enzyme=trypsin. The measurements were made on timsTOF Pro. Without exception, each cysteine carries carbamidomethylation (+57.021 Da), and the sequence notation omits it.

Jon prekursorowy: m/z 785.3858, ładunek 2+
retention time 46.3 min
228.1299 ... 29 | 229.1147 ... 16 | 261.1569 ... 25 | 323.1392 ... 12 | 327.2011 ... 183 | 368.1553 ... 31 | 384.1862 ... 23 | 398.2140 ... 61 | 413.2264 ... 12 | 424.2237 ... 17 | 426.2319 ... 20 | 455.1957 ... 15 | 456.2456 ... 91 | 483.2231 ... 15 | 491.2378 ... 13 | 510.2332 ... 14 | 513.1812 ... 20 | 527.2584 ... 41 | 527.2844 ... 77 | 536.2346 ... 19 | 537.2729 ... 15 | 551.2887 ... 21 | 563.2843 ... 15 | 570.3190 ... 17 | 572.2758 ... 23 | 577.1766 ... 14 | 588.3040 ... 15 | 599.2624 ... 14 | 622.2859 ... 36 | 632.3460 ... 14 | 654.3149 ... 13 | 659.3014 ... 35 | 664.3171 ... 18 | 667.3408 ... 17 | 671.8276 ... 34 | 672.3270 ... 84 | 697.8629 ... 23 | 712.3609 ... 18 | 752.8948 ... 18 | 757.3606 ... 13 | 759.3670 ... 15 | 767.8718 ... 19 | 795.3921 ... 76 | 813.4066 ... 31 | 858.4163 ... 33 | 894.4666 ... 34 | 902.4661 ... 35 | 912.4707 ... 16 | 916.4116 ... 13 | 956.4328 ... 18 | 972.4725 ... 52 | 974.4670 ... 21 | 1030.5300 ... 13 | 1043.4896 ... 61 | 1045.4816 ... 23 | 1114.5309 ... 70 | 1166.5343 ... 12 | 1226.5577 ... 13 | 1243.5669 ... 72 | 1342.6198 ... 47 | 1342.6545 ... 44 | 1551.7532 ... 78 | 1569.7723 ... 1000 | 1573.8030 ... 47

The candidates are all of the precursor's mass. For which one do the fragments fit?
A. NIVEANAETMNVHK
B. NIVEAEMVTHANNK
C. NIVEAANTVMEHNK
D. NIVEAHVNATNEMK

C, peptide NIVEAANTVMEHNK.

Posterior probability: 0.99
Ions assigned: y2 at 261.1569, y3 at 398.2140, y4 at 527.2584, y6 at 757.3606, y7 at 858.4163, y8 at 972.4725, y9 at 1043.4896, y10 at 1114.5309, y11 at 1243.5669, y11 2+ at 622.2859, y12 at 1342.6545, y12 2+ at 671.8276, b2 at 228.1299, b3 at 327.2011, b4 at 456.2456, b5 at 527.2844, b7 at 712.3609, b8 at 813.4066, b9 at 912.4707, y4-NH3 at 510.2332, y11-NH3 at 1226.5577, b8-H2O at 795.3921, b9-H2O at 894.4666, parent at 1569.7723